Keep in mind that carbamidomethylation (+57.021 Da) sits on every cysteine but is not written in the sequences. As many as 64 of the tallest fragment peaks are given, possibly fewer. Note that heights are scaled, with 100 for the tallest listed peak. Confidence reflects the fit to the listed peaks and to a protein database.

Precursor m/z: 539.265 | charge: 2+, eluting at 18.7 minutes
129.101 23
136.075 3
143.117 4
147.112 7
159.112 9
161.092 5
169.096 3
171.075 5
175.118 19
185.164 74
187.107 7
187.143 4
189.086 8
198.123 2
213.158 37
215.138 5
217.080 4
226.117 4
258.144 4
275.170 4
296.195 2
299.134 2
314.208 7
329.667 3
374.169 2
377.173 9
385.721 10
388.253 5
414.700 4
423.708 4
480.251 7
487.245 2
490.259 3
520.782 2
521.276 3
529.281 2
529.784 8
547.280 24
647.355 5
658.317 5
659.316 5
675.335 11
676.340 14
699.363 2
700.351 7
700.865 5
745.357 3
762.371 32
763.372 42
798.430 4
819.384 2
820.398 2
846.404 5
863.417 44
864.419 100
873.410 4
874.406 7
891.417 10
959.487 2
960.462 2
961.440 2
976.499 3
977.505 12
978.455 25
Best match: VSEDCVLQK (99%)
Modifications: only the fixed ones
Theoretical neutral mass: 1076.5172 Da
Cleavages seen: 7 of 8
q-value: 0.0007
Residues whose order the peaks leave open: C5-V6
Fragment annotation: 147.11: y1, 275.17: y2, 388.25: y3, 647.36: y5, 762.37: y6, 891.42: y7, 978.46: y8, 187.11: b2, 129.10: y1-H2O, 258.14: y2-NH3, 745.36: y6-NH3, 873.41: y7-H2O, 874.41: y7-NH3, 961.44: y8-NH3, 169.10: b2-H2O, 159.11: a2

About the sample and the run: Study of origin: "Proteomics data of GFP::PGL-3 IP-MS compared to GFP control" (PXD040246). Material from Caenorhabditis elegans was analysed. Experimental condition: material: embryos; treatment: heat stress (26 °C); extract: GFP-Trap immunoprecipitation. Proteins were digested with trypsin. Mass spectrometer Orbitrap Exploris 480, fragmentation HCD.